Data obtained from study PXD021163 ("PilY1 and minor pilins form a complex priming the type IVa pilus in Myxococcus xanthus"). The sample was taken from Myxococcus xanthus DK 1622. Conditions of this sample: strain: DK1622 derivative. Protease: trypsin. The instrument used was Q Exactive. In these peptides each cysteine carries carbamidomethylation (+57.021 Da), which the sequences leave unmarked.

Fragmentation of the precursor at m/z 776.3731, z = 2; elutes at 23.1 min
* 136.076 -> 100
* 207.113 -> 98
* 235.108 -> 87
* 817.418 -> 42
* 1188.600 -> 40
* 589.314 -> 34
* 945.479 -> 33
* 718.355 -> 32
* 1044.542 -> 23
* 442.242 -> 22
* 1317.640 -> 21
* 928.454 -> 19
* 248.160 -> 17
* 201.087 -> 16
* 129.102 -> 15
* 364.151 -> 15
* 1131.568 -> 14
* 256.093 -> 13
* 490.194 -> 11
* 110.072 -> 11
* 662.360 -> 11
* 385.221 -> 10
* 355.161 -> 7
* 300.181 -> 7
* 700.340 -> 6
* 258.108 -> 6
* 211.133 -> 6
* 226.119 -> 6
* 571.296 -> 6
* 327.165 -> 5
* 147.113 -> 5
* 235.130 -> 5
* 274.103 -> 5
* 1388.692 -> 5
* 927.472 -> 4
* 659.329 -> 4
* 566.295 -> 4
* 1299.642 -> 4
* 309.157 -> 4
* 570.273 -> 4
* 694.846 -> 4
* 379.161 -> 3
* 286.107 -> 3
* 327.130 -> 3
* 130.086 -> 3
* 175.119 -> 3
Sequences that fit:
  YAEGSVQVEFGHTK	0.99
Chemical formula: C69H102N18O23
Calculated mass: 1550.7365 Da
Precursor error: -3.1 ppm
Explained intensity: 92%
Backbone bonds with an ion: 13 of 13
Protein: Ribonuclease PH (rph, Q1DAT4)
Organism: Myxococcus xanthus
Precursor neutral mass: 1550.732 Da
Order not shown by the fragments: none
Annotation: 147.113 y(1), 248.160 y(2), 385.221 y(3), 442.242 y(4), 589.314 y(5), 718.355 y(6), 817.418 y(7), 945.479 y(8), 1044.542 y(9), 1131.568 y(10), 566.295 y(10)++, 1188.600 y(11), 1317.640 y(12), 659.329 y(12)++, 1388.692 y(13), 694.846 y(13)++, 235.108 b(2), 364.151 b(3), 129.102 y(1)-H2O, 130.086 y(1)-NH3, 571.296 y(5)-H2O, 700.340 y(6)-H2O, 927.472 y(8)-H2O, 928.454 y(8)-NH3, 1299.642 y(12)-H2O, 490.194 b(5)-H2O, 207.113 a(2), 201.087 int(AE), 256.093 int(EGS-H2O), 258.108 int(AEG), 274.103 int(EGS), 110.072 immonium H, 136.076 immonium Y